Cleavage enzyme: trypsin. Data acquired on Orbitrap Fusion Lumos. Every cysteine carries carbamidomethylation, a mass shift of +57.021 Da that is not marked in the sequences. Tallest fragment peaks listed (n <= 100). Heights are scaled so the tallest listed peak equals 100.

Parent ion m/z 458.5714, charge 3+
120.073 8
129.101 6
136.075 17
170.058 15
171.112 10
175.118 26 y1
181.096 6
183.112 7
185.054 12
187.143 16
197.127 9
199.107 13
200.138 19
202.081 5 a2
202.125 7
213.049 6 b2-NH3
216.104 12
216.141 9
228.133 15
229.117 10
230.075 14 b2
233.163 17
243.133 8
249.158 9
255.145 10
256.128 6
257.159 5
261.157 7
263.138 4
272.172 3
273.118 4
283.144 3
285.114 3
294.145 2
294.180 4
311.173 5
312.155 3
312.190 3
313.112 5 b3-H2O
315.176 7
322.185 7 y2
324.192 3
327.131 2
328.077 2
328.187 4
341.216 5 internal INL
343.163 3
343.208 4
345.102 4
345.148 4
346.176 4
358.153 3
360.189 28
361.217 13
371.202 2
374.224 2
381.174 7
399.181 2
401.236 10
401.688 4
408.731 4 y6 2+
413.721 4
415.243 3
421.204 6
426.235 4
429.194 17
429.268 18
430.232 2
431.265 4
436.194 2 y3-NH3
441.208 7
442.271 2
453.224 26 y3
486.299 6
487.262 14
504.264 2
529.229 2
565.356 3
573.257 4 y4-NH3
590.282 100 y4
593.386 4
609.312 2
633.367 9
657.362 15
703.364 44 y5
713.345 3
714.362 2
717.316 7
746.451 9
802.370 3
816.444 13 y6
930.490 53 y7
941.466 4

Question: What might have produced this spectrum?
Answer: DNTINLIHMFR
Probability: 99%

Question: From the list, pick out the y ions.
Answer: y1, y2, y3, y4, y5, y6 and y7.

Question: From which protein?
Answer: Arp2/3 complex 34 kDa subunit (g.42233, A0A1B6EJM6, Cuerna arida), residues 238 to 248.

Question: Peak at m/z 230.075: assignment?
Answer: For m/z 230.075, the assignment is b2: the first 2 residues (DN), charge 1+.